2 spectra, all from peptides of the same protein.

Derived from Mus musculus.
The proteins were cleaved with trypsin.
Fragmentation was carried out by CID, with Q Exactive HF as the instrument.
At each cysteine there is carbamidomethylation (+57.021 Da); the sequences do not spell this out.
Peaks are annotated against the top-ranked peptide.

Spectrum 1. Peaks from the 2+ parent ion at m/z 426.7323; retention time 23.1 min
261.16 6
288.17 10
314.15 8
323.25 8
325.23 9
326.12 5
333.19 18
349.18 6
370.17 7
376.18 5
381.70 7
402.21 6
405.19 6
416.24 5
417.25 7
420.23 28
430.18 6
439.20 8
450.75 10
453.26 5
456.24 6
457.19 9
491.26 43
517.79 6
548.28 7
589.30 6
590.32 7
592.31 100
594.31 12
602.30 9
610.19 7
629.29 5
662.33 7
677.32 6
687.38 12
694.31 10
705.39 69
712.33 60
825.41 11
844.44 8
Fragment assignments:
b2+	261.16
y2+	333.19
y3-H2O+	402.21
y3+	420.23
y4+	491.26
y5+	592.31
y6-H2O+	687.38
y6+	705.39
Likeliest peptide: FLTASWK (near certain, 99%)

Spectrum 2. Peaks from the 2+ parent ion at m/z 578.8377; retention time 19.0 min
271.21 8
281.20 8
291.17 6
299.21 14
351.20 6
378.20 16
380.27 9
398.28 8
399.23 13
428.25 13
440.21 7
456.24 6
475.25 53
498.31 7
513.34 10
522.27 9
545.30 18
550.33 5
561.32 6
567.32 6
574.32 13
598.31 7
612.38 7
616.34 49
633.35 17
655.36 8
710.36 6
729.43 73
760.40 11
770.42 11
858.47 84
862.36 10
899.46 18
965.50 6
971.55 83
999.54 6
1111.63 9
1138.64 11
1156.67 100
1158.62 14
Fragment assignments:
a3+	271.21
b3+	299.21
y3-H2O+	399.23
b4+	428.25
y4+	545.30
y9++	550.33
b6+	612.38
y5+	616.34
y6+	729.43
y7+	858.47
y8+	971.55
precursor+	1156.67
Likeliest peptide: GKLELAQELR (near certain, 99%)

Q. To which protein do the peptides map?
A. Cullin-7 (Cul7, Q8VE73).